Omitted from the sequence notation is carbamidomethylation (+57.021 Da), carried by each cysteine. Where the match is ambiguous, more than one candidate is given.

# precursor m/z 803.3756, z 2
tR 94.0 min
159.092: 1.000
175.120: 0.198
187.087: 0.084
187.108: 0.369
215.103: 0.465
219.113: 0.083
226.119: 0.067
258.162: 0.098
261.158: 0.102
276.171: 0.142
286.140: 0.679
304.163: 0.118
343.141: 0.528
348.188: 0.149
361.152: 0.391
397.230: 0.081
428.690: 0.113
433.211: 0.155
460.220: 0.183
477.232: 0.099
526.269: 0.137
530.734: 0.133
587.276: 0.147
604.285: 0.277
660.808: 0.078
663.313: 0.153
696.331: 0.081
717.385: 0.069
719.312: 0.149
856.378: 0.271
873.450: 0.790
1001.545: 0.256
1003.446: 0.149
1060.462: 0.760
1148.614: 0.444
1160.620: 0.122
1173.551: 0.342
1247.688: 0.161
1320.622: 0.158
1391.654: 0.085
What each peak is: [(175.12, "y1+ +R"), (304.16, "y2+ +E"), (604.29, "y4+ +WN"), (719.31, "y5+ +D"), (856.38, "y6+ +H"), (428.69, "y6++"), (1003.45, "y7+ +F"), (1060.46, "y8+ +G"), (530.73, "y8++"), (1173.55, "y9+ +I"), (587.28, "y9++"), (1320.62, "y10+ +F"), (660.81, "y10++"), (1391.65, "y11+ +A"), (696.33, "y11++"), (215.10, "b2+ +DV"), (286.14, "b3+ +A"), (433.21, "b4+ +F"), (187.11, "a2+"), (219.11, "int AF"), (159.09, "W immonium")]
Candidates, best first:
1) DVAFIGFHDWNER - confident
Share of listed intensity explained: 59%
Stretches of unproven order: D1-V2, W10-N11

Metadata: The origin of the sample is Bombyx mori. The sample: material: whole animal; time: pupa, day 3 post-pupation; stage: pupa. Cleaved with trypsin. Acquired on Orbitrap Exploris 480 with HCD.